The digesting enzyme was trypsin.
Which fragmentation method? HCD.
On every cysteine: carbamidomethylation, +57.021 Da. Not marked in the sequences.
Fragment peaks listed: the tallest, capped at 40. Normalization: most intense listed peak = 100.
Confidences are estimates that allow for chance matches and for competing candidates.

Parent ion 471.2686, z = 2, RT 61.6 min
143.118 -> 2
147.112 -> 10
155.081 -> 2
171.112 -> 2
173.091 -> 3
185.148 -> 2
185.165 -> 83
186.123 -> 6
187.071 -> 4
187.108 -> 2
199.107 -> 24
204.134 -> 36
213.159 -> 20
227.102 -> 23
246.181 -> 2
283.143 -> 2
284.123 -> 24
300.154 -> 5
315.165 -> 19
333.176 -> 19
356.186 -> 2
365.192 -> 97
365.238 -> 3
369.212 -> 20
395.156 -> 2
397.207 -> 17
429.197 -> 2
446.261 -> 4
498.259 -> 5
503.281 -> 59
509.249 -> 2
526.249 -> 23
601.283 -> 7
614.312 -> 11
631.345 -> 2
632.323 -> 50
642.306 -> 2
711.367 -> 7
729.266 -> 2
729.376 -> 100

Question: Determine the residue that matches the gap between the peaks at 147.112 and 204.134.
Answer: It works out to 57.022, which fits glycine (G) (residue mass 57.021).

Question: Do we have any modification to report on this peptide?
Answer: No reportable modification.

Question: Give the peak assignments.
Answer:
y1 +K 147.112
y2 +G 204.134
y3 +E 333.176
y4 +I 446.261
y5 +G 503.281
y6 +E 632.323
y7 +P 729.376
y7^2 365.192
b2 +LV 213.159
y2-H2O 186.123
y2-NH3 187.108
y3-H2O 315.165
y6-H2O 614.312
y7-H2O 711.367
y7-H2O^2 356.186
a2 185.165
internal GI-CO 143.118
internal GI 171.112
internal EG 187.071
internal PE-CO 199.107
internal PE 227.102
internal PEG 284.123
internal EGI 300.154
internal PEGI 397.207
internal EGIE 429.197
internal PEGIE 526.249

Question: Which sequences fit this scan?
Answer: LVPEGIEGK, almost certain